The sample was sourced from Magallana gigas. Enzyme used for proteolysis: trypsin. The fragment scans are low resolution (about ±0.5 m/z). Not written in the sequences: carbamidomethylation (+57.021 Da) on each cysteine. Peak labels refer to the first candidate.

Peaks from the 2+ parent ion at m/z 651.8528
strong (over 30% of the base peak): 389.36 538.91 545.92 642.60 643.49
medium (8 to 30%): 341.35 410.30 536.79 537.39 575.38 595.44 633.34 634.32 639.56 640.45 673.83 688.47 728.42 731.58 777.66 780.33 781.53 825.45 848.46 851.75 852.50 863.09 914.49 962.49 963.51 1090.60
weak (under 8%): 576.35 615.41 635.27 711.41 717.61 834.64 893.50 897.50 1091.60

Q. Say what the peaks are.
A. 389.36 (y3); 575.38 (y4); 688.47 (y5); 848.46 (y6); 962.49 (y7); 1090.60 (y8); 545.92 (y8^2); 595.44 (y9^2); 341.35 (b3); 615.41 (b5); 728.42 (b6); 914.49 (b7); 711.41 (b6-NH3); 897.50 (b7-NH3); 642.60 (precursor-H2O^2); 576.35 (y4 isotope); 963.51 (y7 isotope); 1091.60 (y8 isotope)

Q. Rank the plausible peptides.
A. LVQNCLWTIR
Est. probability: 99%

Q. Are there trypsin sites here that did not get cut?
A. Missed sites: 0.

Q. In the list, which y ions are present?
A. y3, y4, y5, y6, y7, y8 and y9.